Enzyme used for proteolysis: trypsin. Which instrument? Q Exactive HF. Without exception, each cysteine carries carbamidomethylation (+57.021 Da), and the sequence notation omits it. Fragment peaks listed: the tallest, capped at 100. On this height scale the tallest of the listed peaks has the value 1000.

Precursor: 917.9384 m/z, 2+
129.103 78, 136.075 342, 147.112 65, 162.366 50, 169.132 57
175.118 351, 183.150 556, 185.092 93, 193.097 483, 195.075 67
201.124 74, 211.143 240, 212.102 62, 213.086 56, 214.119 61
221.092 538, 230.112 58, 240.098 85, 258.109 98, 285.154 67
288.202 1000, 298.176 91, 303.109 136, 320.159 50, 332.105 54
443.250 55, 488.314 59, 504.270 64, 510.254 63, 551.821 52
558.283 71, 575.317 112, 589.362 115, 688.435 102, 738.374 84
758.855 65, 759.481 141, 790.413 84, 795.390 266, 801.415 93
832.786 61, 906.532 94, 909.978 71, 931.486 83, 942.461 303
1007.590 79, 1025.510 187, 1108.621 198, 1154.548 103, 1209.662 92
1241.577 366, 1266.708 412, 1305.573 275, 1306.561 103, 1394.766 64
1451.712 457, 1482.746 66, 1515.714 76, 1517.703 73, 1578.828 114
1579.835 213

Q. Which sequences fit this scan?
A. GYVPLSEM[+15.9949]FGYATDLR (prob. 99%)

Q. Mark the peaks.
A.
136.075 imm Y
175.118 y1
183.150 int(PL-CO)
193.097 a2
201.124 int(LS)
211.143 int(PL)
221.092 b2
288.202 y2
298.176 int(PLS)
320.159 b3
504.270 y4
558.283 y5-NH3
575.317 y5
738.374 y6
795.390 y7
942.461 y8
1025.510 y9-CH4SO
1154.548 y10-CH4SO
1241.577 y11-CH4SO
1305.573 y11
1306.561 y11 M+1
1451.712 y13-CH4SO
1515.714 y13
Likely interfering peptide: QEPSQGTTTFAVTSILR [z=2] - b2 258.109, y4 488.314, y5 589.362, y6 688.435, y7 759.481, y8 906.532, y9 1007.590, y10 1108.621, y12 1266.708, y13 1394.766, y15 1578.828